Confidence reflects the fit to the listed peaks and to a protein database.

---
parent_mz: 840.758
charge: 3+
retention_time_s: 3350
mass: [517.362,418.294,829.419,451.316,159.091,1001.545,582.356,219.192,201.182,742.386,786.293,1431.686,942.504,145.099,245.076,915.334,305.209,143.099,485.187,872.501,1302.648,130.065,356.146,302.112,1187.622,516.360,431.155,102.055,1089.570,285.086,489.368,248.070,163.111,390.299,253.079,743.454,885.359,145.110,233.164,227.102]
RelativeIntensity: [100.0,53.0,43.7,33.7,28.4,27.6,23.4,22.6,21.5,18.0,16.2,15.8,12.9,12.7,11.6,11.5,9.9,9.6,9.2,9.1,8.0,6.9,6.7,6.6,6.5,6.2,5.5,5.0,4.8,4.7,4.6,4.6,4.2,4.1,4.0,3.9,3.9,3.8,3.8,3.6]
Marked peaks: 451.32 = y1 +K[iTRAQ8plex], 582.36 = y2 +M, 742.39 = y3 +C[Carbamidomethyl], 829.42 = y4 +S, 942.50 = y5 +L, 1089.57 = y6 +F, 418.29 = b1 +[iTRAQ8plex]-I, 517.36 = b2 +V, 743.45 = b4 +PE, 872.50 = b5 +E, 1001.55 = b6 +E, 1187.62 = b7 +W, 1302.65 = b8 +D, 1431.69 = b9 +E, 390.30 = a1, 489.37 = a2, 227.10 = int PE, 245.08 = int DE, 248.07 = int SC[Carbamidomethyl], 302.11 = int WD, 356.15 = int PEE, 431.16 = int EWD, 485.19 = int PEEE, 786.29 = int PEEEWD, 102.06 = Imm-E, 159.09 = Imm-W, 305.21 = whole tag
Sequence: [iTRAQ8plex]-IVPEEEWDEFLSC[Carbamidomethyl]MK[iTRAQ8plex], probability 0.99
Modified residues: an iTRAQ 8-plex tag on the N-terminus, carbamidomethylation on C13 and an iTRAQ 8-plex tag on K15
Elemental formula: C99[13C]14H174N24[15N]2O34S2
Monoisotopic mass: 2519.2538 Da
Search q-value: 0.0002
Source protein: tRNA (cytosine(34)-C(5))-methyltransferase (C7M84_023364, A0A3R7PE78)
Organism: Penaeus vannamei
Measured neutral mass: 2519.252 Da
Order not shown by the fragments: P3-E4

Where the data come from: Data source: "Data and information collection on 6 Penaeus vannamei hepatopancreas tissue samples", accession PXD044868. Organism of origin: Penaeus vannamei. Shrimp (Penaeus vannamei) were injected with dsRNA against interferon regulatory factor (PvIRF) or control EGFP dsRNA, then infected with white spot syndrome virus 12 h later. Hepatopancreas was collected 12 h after infection, pooled into three subgroups per group, and profiled by iTRAQ quantitative proteomics. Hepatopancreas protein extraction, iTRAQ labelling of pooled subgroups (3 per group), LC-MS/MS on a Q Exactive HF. The sample: material: hepatopancreas; treatment: white spot syndrome virus infection; time: 12 h post infection. Protease: trypsin. MS instrument: Q Exactive HF.